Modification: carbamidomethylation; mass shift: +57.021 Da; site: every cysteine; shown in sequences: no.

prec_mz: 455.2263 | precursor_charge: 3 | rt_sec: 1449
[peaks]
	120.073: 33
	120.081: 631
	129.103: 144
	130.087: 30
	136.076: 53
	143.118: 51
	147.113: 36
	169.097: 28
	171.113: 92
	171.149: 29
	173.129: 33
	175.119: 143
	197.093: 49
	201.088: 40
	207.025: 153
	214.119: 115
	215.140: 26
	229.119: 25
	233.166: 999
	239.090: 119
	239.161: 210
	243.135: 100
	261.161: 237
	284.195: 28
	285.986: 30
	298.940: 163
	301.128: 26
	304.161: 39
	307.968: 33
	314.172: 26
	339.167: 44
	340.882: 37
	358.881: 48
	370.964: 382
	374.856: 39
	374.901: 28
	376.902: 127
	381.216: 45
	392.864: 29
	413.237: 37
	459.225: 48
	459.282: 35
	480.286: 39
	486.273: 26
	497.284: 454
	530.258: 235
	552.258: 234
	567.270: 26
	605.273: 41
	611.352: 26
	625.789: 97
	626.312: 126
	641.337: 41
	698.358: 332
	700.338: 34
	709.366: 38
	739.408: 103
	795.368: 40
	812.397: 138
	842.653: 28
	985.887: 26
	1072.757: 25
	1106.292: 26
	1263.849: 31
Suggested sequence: FLYQNGEN[Deamidated]LHK - favoured, 75%
Measured neutral mass: 1362.657 Da
Annotation:
* 147.113 = y1 +K
* 641.337 = y5
* 698.358 = y6 +G
* 812.397 = y7 +N
* 552.258 = y9++ +YQ
* 261.161 = b2 +FL
* 129.103 = y1-H2O
* 130.087 = y1-NH3
* 795.368 = y7-NH3
* 233.166 = a2
* 229.119 = internal N[Deamidated]L
* 120.081 = Imm-F
* 136.076 = Imm-Y

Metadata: The sample is from Homo sapiens. Peptides were fragmented with HCD.